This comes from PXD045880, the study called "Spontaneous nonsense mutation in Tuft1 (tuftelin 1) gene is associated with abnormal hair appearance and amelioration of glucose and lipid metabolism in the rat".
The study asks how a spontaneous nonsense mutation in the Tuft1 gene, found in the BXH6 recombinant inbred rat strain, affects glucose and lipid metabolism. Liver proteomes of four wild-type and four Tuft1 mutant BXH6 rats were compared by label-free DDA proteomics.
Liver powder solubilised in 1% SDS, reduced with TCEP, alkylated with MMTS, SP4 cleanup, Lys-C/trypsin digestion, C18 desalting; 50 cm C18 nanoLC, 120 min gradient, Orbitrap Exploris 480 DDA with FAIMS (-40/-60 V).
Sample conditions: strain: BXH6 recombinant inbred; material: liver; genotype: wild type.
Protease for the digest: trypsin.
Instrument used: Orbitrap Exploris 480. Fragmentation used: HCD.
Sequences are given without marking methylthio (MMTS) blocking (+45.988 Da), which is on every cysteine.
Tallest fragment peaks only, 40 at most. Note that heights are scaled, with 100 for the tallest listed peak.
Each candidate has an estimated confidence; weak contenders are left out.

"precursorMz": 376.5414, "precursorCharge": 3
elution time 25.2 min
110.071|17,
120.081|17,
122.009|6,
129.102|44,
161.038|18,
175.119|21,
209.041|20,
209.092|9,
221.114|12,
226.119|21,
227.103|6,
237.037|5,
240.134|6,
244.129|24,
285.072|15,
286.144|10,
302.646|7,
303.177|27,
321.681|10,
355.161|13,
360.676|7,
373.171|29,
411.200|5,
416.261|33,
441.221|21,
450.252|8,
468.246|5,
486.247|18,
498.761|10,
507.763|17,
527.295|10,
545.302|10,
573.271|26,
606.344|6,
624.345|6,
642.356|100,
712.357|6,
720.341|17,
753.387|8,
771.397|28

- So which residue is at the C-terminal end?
  R, arginine.

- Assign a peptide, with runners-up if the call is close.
  LDKEPEIQR, confident

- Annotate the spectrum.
  y1 = 175.12, y2 = 303.18, y3 = 416.26, y4 = 545.30, y5 = 642.36, y5++ = 321.68, y6 = 771.40, y7++ = 450.25, y8++ = 507.76, b4 = 486.25, b6 = 712.36, y4-H2O = 527.30, y5-H2O = 624.35, y6-H2O = 753.39, y8-H2O++ = 498.76, b4-H2O = 468.25, internal-EP-H2O = 209.09, internal-EP = 227.10, internal-DK = 244.13, internal-DKE-H2O = 355.16, internal-DKE = 373.17

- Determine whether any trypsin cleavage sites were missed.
  Yes: after K3 (1 in all).

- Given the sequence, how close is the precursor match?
  A theoretical m/z of 376.5400 puts the error at +3.7 ppm.